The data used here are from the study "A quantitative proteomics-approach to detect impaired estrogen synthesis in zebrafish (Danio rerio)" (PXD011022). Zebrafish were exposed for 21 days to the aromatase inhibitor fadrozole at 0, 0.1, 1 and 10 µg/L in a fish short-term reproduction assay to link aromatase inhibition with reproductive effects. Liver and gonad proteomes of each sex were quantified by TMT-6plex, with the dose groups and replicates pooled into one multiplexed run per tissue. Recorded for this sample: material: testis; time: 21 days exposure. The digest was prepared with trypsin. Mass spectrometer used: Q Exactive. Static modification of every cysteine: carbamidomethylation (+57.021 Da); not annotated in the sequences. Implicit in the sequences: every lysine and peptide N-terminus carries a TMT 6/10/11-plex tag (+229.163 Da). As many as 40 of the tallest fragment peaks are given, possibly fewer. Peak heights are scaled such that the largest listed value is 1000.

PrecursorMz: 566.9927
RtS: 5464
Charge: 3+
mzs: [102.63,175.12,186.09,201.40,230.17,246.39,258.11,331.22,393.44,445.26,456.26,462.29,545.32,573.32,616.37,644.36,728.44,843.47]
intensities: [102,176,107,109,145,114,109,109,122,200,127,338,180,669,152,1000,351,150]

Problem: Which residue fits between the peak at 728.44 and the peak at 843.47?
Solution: They sit 115.03 apart, and that matches aspartate (D) (residue mass 115.03).

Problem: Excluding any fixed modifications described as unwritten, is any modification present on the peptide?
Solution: Modifications to report: none.

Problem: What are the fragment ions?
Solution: y1 +R (175.12), y7 (728.44), y8 +D (843.47), b1 +T (331.22), b2 +N (445.26), b3 +Q (573.32), b4 +A (644.36), y4-NH3 (456.26), a3 (545.32), a4 (616.37), int. NA (186.09), int. DAA (258.11), cleaved tag (230.17)

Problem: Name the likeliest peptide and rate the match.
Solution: TNQAIVDAALNALR, probability 0.99